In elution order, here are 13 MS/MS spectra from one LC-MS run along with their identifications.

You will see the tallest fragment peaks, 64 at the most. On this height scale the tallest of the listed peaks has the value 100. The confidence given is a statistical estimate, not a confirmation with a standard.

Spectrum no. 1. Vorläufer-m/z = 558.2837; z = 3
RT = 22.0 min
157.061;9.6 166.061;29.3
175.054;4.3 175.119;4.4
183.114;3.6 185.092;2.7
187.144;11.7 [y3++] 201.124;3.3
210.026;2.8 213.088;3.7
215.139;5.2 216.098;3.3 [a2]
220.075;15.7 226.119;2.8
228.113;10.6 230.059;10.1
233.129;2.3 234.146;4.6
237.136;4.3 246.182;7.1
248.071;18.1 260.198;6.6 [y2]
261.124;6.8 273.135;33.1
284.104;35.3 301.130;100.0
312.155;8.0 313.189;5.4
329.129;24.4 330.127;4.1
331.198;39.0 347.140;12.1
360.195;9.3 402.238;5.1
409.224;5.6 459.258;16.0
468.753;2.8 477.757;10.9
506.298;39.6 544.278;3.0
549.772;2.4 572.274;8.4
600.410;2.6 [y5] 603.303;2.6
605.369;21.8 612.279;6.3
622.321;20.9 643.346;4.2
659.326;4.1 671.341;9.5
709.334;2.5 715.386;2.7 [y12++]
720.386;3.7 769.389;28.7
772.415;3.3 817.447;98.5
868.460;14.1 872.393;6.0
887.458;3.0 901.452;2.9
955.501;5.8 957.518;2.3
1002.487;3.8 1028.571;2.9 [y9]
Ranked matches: {"NEYTHANNENIILK": 0.90}
Modifications: none | Precursor error: +4.6 ppm | Observed mass: 1671.829 Da
Probable co-eluting peptide: C[Carbamidomethyl]SVFYGAPSK (2+), giving y2 234.146 | b2 248.071 | y3 331.198 | b3 347.140 | y4 402.238 | y5 459.258 | y6 622.321 | y7 769.389 | y8 868.460

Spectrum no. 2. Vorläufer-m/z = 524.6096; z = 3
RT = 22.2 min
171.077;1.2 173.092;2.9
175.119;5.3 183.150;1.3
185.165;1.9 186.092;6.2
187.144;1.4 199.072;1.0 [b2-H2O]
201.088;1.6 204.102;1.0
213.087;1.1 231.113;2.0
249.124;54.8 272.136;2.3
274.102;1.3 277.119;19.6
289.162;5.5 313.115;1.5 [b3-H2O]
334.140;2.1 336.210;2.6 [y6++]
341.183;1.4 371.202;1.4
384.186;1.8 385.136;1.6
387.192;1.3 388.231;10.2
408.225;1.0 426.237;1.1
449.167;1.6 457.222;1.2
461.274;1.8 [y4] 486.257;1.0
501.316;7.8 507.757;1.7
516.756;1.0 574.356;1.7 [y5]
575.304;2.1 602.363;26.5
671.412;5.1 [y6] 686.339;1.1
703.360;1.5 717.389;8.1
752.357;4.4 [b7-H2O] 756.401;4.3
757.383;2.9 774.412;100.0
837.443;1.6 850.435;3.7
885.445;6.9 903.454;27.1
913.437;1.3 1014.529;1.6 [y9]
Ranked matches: {"ESNVKPDMPINTVK": 0.90}
Modifications: none | Precursor error: +2.8 ppm | Observed mass: 1570.807 Da

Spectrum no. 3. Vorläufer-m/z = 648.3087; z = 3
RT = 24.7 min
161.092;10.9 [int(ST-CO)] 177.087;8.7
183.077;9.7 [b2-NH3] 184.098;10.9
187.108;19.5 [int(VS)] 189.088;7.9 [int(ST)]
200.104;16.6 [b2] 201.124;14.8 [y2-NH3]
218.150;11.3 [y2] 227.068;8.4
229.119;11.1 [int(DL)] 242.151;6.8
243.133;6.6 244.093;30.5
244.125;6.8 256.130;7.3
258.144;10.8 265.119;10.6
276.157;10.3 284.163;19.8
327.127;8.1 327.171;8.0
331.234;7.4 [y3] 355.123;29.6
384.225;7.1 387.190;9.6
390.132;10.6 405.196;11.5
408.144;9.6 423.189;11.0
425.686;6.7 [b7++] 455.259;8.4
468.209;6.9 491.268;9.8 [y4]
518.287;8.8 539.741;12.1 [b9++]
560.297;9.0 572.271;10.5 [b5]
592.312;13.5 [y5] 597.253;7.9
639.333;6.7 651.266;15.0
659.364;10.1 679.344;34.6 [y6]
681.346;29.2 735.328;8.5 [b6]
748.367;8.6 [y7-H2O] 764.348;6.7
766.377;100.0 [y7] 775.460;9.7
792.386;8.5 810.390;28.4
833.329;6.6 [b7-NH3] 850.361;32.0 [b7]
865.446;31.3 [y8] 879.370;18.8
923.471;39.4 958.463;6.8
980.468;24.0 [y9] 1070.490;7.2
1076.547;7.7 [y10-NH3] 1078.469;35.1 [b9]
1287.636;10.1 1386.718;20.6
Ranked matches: {"AQKDEYDLDVSSTC[Carbamidomethyl]LAK": 0.99}
Modifications: carbamidomethylation on C14 | Precursor error: +2.7 ppm | Observed mass: 1941.904 Da
Probable co-eluting peptide: EDQLEYLEEK (2+), giving y2 276.157 | y3 405.196 | y5 681.346 | y6 810.390 | y7 923.471

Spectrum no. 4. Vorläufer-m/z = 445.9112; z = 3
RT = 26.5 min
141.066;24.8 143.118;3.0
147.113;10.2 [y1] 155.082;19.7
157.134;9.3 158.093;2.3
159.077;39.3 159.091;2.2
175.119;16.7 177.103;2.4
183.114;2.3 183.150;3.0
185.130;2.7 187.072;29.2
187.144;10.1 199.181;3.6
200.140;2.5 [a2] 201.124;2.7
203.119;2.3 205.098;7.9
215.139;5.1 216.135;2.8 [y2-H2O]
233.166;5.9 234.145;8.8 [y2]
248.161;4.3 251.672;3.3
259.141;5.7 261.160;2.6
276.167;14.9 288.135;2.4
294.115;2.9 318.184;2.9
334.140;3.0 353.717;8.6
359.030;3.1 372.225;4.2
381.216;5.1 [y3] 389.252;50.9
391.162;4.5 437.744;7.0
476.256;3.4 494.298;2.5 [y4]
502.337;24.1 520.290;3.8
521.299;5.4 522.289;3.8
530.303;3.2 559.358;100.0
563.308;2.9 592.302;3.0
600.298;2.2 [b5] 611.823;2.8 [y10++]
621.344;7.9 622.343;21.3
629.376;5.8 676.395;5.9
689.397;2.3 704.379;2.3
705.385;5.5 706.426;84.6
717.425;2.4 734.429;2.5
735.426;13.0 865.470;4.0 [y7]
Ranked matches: {"INDKEIEIFSK": 0.90}
Modifications: none | Precursor error: +2.7 ppm | Observed mass: 1334.712 Da
Probable co-eluting peptide: GEFGIITR (2+), giving y1 175.119 | b2 187.072 | y2 276.167 | b3 334.140 | y3 389.252 | b4 391.162 | y4 502.337 | y5 559.358 | y6 706.426

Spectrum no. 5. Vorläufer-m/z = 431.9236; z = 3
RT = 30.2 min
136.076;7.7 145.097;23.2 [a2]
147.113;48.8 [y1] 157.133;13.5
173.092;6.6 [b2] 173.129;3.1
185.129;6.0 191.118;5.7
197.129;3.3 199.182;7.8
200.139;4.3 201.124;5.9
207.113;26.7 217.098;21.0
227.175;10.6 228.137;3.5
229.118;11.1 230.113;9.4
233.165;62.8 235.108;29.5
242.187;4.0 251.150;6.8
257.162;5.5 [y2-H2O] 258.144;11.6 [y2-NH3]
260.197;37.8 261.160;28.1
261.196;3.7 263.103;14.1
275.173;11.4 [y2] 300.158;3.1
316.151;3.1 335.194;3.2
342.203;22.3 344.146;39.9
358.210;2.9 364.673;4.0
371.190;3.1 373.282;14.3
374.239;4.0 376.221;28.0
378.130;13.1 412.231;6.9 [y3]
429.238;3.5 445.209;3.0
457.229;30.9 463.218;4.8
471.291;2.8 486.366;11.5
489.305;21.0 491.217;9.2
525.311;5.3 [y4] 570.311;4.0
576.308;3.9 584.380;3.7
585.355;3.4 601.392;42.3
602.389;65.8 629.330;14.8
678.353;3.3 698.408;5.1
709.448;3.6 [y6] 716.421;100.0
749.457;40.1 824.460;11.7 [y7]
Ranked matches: {"TAIAIDAIIHQK": 0.90}
Modifications: none | Precursor error: +2.9 ppm | Observed mass: 1292.749 Da
Probable co-eluting peptide: FDDLLIK (2+), giving y2 260.197 | b2 263.103 | y3 373.282 | b3 378.130 | y4 486.366 | b4 491.217 | y5 601.392 | y6 716.421

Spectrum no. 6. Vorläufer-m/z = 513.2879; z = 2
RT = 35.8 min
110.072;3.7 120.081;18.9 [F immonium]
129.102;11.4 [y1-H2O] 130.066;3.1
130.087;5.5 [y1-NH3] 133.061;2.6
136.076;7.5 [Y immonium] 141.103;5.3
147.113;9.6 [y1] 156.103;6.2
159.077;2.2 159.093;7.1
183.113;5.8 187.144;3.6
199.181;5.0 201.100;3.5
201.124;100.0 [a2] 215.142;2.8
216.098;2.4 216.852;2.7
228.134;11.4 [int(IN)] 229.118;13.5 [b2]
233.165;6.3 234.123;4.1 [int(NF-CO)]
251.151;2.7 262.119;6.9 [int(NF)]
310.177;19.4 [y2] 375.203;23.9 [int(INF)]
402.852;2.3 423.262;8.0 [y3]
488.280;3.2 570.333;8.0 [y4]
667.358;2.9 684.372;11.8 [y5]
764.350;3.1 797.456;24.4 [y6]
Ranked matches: {"DIINFIYK": 0.99}
Modifications: none | Precursor error: +1.9 ppm | Observed mass: 1024.561 Da

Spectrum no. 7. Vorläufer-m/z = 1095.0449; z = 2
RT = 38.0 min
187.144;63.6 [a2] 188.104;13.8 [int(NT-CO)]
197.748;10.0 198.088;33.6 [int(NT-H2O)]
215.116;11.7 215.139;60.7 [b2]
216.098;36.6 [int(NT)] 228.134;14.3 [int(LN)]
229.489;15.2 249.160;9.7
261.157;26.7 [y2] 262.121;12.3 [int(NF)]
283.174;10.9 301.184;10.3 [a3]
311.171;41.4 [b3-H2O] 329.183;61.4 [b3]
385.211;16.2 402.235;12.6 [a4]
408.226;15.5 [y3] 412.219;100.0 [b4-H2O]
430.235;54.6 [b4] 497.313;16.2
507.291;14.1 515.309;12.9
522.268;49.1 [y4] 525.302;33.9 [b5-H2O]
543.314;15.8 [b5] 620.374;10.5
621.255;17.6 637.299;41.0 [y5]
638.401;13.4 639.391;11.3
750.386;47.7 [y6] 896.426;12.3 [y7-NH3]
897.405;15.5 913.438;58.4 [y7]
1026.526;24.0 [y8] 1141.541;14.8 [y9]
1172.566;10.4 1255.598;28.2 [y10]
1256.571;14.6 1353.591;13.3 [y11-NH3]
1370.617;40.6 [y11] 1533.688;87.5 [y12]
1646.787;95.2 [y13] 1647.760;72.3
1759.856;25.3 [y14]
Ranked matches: {"TLNTILYDNDIYLDNFNK": 0.99}
Modifications: none | Precursor error: +2.9 ppm | Observed mass: 2188.075 Da

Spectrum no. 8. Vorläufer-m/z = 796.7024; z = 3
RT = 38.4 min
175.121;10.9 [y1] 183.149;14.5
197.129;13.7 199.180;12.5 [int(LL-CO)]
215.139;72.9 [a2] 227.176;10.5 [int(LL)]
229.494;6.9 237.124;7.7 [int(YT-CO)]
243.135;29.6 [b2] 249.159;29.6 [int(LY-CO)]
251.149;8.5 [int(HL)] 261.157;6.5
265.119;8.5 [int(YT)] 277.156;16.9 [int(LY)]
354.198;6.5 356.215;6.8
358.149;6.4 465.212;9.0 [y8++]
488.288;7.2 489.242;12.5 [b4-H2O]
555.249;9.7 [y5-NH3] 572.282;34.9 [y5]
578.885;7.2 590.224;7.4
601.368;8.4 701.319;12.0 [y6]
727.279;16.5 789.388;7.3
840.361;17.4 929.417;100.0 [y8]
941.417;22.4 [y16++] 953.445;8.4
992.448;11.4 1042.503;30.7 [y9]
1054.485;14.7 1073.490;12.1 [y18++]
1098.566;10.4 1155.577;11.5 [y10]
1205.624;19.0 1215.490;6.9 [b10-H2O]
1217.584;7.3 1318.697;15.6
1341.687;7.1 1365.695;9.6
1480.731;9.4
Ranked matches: {"ELYTLDDMDHLLPMEPGNER": 0.90}
Modifications: none | Precursor error: +3.4 ppm | Observed mass: 2387.085 Da

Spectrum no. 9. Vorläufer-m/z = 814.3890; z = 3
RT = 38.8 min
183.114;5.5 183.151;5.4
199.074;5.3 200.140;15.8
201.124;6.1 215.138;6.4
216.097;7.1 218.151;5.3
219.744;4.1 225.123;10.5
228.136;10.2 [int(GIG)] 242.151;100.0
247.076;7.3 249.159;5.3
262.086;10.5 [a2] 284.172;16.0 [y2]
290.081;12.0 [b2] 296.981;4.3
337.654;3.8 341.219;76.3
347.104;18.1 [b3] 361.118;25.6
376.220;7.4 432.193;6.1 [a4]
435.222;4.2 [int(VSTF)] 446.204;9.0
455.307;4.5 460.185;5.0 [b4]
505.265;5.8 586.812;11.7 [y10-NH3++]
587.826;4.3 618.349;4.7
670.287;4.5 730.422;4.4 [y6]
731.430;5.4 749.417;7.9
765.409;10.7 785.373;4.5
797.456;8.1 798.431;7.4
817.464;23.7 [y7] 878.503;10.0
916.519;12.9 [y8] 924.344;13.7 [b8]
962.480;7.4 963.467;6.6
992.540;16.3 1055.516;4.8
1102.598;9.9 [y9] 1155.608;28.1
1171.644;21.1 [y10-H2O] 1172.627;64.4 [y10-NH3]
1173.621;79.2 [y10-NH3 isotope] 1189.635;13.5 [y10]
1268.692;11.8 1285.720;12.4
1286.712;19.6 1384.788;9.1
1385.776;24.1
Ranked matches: {"C[Carbamidomethyl]EGIGYDELSQSWVSTFVVHK": 0.99}
Modifications: carbamidomethylation on C1 | Precursor error: +3.4 ppm | Observed mass: 2440.145 Da

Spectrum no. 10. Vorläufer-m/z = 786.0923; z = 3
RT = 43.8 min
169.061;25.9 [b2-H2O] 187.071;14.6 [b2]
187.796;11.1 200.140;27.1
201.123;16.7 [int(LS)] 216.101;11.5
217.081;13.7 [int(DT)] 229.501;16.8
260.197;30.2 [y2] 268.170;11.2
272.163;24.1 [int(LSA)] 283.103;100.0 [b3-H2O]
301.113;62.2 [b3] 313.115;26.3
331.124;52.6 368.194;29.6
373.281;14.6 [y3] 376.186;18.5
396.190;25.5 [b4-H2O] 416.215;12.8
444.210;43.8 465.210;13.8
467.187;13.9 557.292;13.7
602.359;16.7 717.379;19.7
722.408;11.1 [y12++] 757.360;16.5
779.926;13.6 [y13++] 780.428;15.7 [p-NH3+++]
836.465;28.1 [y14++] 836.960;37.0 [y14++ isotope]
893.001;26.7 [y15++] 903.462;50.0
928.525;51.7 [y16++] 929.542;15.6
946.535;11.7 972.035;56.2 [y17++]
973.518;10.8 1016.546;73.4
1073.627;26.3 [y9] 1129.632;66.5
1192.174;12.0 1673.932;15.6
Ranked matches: {"EGNLSAIIDQEIKQDTLDILK": 0.99}
Modifications: none | Precursor error: +0.7 ppm | Observed mass: 2355.255 Da

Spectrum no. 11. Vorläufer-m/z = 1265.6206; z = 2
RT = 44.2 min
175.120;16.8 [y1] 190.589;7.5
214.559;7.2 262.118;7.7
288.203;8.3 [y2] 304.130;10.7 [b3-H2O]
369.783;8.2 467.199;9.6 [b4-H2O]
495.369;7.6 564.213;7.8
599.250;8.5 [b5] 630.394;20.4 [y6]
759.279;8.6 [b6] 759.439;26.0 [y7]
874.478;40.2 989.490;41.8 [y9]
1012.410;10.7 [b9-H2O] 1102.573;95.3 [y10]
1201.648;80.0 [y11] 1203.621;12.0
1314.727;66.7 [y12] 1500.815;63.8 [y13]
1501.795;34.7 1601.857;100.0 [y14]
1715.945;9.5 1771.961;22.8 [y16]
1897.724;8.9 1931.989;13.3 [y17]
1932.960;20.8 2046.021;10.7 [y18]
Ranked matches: {"FSSYNC[Carbamidomethyl]GITWLVLDDEGSVVLR": 0.99}
Modifications: carbamidomethylation on C6 | Precursor error: +2.2 ppm | Observed mass: 2529.227 Da

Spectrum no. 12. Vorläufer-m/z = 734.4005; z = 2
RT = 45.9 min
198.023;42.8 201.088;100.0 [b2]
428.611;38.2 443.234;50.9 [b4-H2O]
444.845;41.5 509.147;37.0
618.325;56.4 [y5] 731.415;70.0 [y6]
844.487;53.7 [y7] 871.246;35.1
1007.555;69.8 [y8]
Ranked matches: {"EAFLYILGWDIK": 0.90}
Modifications: none | Precursor error: +3.7 ppm | Observed mass: 1466.786 Da

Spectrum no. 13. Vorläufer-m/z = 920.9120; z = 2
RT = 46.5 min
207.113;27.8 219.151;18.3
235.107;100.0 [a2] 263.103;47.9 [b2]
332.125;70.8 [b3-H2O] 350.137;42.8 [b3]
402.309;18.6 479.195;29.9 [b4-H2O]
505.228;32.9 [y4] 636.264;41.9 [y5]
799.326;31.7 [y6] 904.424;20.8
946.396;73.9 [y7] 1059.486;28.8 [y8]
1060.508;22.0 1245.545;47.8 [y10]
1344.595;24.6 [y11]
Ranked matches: {"DFSFVDAIFYMNDEK": 0.99}
Modifications: none | Precursor error: +3.7 ppm | Observed mass: 1839.809 Da

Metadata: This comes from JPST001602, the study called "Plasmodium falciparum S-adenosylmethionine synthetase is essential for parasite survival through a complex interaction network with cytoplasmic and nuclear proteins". Experimental condition: organism: Plasmodium falciparum; strain: NF54; extract: streptavidin pull-down of biotinylated proteins; method: nanoLC-MS/MS Orbitrap Exploris 480 DDA positive mode. The peptides result from digestion with trypsin. Precursor fragmentation: HCD.